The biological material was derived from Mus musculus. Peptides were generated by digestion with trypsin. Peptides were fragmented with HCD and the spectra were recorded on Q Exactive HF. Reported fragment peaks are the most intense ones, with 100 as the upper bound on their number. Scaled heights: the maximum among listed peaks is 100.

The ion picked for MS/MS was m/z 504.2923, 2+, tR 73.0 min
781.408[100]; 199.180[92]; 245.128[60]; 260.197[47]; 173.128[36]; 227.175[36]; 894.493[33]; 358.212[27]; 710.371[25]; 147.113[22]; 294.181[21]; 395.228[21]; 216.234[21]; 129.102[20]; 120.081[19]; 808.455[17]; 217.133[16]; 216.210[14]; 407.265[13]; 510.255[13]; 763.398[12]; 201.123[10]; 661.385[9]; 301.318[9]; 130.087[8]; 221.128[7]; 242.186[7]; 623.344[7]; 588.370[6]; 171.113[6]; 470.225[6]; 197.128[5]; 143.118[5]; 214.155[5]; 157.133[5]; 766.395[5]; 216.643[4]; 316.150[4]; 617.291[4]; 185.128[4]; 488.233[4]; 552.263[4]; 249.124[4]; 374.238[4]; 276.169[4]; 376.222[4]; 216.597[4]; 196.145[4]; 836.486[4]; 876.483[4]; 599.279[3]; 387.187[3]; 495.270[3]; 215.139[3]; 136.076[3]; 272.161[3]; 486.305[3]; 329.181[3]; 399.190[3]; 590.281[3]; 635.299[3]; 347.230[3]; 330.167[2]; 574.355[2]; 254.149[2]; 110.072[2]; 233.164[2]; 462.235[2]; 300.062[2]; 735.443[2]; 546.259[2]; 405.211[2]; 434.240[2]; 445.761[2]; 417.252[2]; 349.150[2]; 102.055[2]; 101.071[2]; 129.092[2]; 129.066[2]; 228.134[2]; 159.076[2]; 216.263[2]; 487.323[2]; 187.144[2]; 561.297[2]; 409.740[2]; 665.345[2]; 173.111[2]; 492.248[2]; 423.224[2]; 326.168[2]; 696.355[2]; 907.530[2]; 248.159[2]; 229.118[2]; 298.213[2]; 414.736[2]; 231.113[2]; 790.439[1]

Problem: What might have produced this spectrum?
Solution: ILASLDTFK (almost certain, 99%)

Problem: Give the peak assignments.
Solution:
Imm-F	120.081
y1-H2O+	129.102
y1-NH3+	130.087
y1+	147.113
internal LA-CO	157.133
internal AS	159.076
internal SL-CO	173.128
internal LA	185.128
a2+	199.180
internal SL	201.123
internal TF-CO	221.128
b2+	227.175
internal LD	229.118
internal TF-H2O	231.113
internal TF	249.124
internal LAS-H2O	254.149
internal LAS	272.161
y2-H2O+	276.169
y2+	294.181
b3+	298.213
internal SLD	316.150
internal LDT	330.167
internal ASLD	387.187
y3+	395.228
y4-H2O+	492.248
y4+	510.255
y5+	623.344
y6+	710.371
y7-H2O+	763.398
y7+	781.408
y8-H2O+	876.483
y8+	894.493